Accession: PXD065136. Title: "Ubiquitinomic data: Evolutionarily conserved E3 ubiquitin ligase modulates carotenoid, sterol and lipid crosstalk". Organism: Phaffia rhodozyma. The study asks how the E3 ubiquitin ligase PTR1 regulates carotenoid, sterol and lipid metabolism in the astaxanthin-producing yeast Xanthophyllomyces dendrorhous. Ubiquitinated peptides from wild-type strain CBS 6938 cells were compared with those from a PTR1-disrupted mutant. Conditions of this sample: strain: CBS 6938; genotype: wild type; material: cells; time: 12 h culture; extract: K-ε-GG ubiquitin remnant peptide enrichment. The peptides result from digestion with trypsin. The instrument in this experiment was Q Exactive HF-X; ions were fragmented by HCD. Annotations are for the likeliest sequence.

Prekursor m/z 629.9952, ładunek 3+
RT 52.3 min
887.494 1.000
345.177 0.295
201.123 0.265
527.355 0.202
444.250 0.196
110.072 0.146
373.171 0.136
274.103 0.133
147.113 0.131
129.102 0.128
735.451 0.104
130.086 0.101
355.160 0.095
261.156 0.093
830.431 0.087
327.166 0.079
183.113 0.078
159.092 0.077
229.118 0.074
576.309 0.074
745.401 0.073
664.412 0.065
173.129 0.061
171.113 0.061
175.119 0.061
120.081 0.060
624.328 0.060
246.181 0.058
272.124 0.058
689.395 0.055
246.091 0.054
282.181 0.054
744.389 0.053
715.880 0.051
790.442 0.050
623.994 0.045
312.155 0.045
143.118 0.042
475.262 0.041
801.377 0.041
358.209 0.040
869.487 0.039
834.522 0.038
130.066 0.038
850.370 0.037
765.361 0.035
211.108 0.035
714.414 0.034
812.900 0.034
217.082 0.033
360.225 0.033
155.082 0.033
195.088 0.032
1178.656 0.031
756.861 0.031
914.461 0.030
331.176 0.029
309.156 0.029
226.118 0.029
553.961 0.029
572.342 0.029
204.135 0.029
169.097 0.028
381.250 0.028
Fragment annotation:
  147.113 y1+
  246.181 y2+
  527.355 y5+
  664.412 y6+
  735.451 y7+
  834.522 y8+
  1178.656 y11+
  715.880 y13++
  744.389 y14++
  830.431 y16++
  553.961 y16+++
  229.118 b2+
  765.361 b15++
  129.102 y1-H2O+
  130.086 y1-NH3+
  211.108 b2-H2O+
  312.155 b3-H2O+
  850.370 b9-H2O+
  812.900 b16-H2O++
  201.123 a2+
  623.994 precursor-H2O+++
  274.103 DGT internal
  282.181 PAL internal
  381.250 PALV internal
  110.072 H immonium
  159.092 W immonium
  624.328 precursor-H2O+++ 13C
Potential peptides:
1. EVTAGHDGTWVAHPALVK [0.99]
Modifications: none | Calculated monoisotopic mass: 1886.9639 Da | Error: -0.1 ppm | Explained intensity: 40% | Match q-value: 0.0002 | Precursor neutral mass: 1886.964 Da | Residues whose order the peaks leave open: E1-V2, T3-A4, H6-D7, G8-W10, P14-A15